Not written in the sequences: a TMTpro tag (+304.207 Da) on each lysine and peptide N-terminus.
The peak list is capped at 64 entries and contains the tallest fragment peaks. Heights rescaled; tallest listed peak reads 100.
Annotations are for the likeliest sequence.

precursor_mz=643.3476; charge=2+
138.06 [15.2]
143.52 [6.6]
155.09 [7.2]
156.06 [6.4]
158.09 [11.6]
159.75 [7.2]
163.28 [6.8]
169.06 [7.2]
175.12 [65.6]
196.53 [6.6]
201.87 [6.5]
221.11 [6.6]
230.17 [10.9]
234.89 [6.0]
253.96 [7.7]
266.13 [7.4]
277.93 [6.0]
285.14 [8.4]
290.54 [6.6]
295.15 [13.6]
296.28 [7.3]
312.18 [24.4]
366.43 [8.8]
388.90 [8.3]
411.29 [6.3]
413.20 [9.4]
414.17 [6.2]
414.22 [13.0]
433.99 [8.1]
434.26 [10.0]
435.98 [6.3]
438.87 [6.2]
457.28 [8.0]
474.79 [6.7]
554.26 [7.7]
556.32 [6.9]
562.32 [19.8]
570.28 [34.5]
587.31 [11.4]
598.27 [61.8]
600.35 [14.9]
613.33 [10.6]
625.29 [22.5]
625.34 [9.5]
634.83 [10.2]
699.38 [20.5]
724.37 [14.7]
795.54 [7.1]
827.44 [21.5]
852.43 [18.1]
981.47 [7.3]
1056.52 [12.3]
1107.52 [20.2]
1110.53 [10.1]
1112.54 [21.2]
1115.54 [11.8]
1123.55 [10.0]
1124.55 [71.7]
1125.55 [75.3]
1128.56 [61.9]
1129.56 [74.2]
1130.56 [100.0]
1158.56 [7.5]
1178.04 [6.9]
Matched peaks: 175.12 is y1 +R; 312.18 is y2 +H; 587.31 is y4 +QF; 724.37 is y5 +H; 852.43 is y6 +Q; 434.26 is b1 +E; 562.32 is b2 +Q; 699.38 is b3 +H; 827.44 is b4 +Q; 414.22 is b4(2+); 158.09 is y1-17; 295.15 is y2-17; 570.28 is y4-17; 634.83 is prec-17(2+); 413.20 is int HQF
Putative peptide: EQHQFHR
Reliability: 99%
Modified residues: only the fixed ones; Error: +12.3 ppm; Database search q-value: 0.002; Precursor neutral mass: 1284.681 Da; Order not shown by the fragments: none

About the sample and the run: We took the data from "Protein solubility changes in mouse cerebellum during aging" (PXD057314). Organism(s): Mus musculus. Peptides were generated by digestion with trypsin. Measured on Orbitrap Exploris 480 (HCD).